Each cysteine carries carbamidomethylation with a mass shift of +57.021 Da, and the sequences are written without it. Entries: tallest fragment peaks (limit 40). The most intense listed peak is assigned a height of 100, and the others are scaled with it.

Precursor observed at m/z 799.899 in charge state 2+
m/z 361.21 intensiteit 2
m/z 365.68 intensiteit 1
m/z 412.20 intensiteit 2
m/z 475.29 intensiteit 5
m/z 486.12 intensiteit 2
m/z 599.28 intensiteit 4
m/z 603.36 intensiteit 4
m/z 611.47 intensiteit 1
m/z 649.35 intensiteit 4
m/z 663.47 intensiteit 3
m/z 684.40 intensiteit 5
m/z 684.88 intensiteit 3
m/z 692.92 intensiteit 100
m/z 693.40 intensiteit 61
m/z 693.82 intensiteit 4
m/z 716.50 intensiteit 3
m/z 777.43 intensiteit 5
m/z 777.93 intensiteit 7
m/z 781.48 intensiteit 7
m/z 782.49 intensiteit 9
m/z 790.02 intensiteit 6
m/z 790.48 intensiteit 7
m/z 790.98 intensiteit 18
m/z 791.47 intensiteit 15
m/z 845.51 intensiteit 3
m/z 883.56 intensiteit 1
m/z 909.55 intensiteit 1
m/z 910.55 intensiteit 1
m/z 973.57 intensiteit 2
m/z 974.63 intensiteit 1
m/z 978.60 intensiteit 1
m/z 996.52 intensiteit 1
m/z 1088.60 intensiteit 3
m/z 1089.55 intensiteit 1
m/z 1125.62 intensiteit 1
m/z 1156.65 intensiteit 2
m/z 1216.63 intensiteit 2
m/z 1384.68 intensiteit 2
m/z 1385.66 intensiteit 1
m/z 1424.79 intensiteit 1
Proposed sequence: LTPAQDQELQNWR
Confidence: very strong, 99%
Theoretical neutral mass: 1597.7849 Da | Bonds covered: 8 of 12 | Measured neutral mass: 1597.783 Da
Labelled peaks: 475.29 = y3; 603.36 = y4; 692.92 = y11++; 716.50 = y5; 790.98 = precursor-H2O++; 845.51 = y6; 883.56 = b8; 973.57 = y7; 974.63 = y7 M+1; 978.60 = b9-H2O; 996.52 = b9; 1088.60 = y8; 1089.55 = y8 M+1; 1424.79 = b12

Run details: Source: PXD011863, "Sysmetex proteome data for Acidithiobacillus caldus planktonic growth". Organism: Acidithiobacillus caldus. The sample: material: planktonic cells. The proteins underwent trypsin digestion. Mass spectrometer used: LTQ Orbitrap Elite. MS2 resolution: low (0.5 m/z tolerance).